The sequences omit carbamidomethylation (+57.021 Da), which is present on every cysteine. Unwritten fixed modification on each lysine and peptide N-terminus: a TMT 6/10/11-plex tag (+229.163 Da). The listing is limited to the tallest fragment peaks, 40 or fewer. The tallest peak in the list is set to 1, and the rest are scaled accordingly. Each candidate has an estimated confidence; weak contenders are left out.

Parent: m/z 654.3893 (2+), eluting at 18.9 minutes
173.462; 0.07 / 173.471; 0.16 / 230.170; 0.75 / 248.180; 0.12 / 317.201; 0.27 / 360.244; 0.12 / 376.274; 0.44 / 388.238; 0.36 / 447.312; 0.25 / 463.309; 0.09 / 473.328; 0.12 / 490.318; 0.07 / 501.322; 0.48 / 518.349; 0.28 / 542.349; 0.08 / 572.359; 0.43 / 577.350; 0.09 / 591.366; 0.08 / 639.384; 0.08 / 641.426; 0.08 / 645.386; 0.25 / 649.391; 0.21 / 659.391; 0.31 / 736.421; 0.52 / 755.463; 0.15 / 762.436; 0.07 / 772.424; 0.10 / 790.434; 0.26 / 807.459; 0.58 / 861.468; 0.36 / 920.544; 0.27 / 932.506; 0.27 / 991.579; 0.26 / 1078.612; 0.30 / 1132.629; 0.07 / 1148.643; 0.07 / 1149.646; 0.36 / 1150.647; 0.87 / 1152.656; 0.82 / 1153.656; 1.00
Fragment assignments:
  230.170 intact tag
  317.201 b1
  360.244 a2
  376.274 y1
  388.238 b2
  447.312 y2
  473.328 a3
  501.322 b3
  518.349 y3
  572.359 b4
  645.386 parent-H2O++
  649.391 y4
  659.391 b5
  736.421 y5
  762.436 a6
  772.424 b6-H2O
  790.434 b6
  807.459 y6
  861.468 b7
  920.544 y7
  932.506 b8
  991.579 y8
Likeliest peptide: SALASMAAK [firm]
Mods: only the fixed ones; Molecular formula: C51[13C]8H104N12[15N]2O16S; Monoisotopic mass: 1306.7685 Da; Explained intensity: 60%; Bonds covered: 8 of 8; Protein match: Coronin (CTHT_0070970, G0SFI7); Position in protein: 464-472; Organism: Chaetomium thermophilum

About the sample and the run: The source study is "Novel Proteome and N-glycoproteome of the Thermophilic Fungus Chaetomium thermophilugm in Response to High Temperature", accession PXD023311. The sample was sourced from Thermochaetoides thermophila. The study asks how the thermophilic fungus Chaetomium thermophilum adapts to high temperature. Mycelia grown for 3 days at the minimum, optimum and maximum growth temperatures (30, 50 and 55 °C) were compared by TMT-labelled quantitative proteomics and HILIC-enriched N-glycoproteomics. Peptides were generated by digestion with trypsin. Instrument and fragmentation method: Q Exactive Plus, HCD.